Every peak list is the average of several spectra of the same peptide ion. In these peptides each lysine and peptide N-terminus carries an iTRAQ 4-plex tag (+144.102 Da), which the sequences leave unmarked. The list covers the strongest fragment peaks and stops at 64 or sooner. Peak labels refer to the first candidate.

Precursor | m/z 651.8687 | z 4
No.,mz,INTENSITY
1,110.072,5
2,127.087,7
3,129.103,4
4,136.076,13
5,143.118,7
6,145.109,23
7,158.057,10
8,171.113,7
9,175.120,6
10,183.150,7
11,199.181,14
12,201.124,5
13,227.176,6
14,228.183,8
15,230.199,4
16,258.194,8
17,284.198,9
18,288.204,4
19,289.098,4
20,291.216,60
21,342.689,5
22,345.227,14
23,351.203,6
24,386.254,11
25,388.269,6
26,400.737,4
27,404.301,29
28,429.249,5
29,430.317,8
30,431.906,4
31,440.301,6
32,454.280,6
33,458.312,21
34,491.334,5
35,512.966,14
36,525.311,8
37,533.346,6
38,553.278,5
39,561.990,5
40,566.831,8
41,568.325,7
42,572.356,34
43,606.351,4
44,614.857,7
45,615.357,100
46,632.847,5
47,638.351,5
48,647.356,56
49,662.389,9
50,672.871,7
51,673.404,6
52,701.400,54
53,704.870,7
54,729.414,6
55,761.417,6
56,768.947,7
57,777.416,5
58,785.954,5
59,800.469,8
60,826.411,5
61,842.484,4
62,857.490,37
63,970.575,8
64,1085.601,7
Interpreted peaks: y8-CH4SO^2 at 615.357; y1 at 291.216; y8^2 at 647.356; b5 at 701.400; b7 at 857.490; b4 at 572.356; y2 at 404.301; whole tag at 145.109; b3 at 458.312; b2 at 345.227; int. LL-CO at 199.181; int. GLL at 284.198; y4 at 662.389; b6 at 800.469; y6^2 at 525.311; b1 at 258.194; b8 at 970.575; a3 at 430.317; int. GL-CO at 143.118; y9-CH4SO^2 at 672.871; y9^2 at 704.870; int. GL at 171.113; b3-H2O at 440.301; int. LL at 227.176; a5 at 673.404; y3 at 533.346; y10-CH4SO^2 at 729.414; y10^2 at 761.417; y5 at 777.416; int. SI at 201.124; y8-H2O^2 at 638.351; a1 at 230.199; y8^3 at 431.906
Leading candidate: LSINEVGLLIDPM(+15.99)KDEELK
Estimated probability: 99%
Modifications: oxidation on M13 | Explained intensity: 75% | Organism: Plasmodium falciparum

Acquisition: Sample: Plasmodium falciparum. The method of fragmentation was HCD.